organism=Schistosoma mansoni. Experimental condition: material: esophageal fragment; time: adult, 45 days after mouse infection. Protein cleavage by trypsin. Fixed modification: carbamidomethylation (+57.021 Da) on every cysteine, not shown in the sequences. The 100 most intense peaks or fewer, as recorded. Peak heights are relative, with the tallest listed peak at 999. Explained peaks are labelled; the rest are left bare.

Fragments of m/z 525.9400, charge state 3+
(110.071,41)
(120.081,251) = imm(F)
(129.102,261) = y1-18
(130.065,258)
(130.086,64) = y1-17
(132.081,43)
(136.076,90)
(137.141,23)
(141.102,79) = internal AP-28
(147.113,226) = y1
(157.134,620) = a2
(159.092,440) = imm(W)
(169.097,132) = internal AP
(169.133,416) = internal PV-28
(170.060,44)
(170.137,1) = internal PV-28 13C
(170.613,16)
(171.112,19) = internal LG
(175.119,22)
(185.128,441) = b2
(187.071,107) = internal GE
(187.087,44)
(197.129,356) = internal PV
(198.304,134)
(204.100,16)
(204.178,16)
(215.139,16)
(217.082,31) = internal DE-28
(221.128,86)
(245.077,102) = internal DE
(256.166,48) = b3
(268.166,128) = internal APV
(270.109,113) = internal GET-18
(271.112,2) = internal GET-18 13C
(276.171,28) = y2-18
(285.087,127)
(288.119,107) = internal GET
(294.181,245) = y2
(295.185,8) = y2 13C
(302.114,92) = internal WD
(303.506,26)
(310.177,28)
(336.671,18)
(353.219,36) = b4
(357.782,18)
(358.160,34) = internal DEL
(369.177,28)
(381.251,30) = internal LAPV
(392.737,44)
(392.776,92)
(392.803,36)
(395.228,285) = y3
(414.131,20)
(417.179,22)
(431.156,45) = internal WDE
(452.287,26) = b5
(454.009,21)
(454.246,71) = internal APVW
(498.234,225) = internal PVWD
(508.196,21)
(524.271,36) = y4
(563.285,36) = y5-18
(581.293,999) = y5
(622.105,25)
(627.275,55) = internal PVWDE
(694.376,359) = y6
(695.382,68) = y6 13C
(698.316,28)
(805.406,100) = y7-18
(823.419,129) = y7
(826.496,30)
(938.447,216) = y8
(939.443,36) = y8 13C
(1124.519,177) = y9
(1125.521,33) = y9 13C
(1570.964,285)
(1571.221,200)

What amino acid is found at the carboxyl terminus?
The residue is lysine (K).

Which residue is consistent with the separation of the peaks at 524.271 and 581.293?
The spacing comes out at 57.022. That corresponds to glycine (G), residue mass 57.021.

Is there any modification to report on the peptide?
No, nothing to report.

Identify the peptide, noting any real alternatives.
- ALAPVWDELGETFK	99%

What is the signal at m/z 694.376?
Peak m/z 694.376 -> y6: the last 6 residues (LGETFK), charge 1+.

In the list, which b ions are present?
b2, b3, b4 and b5.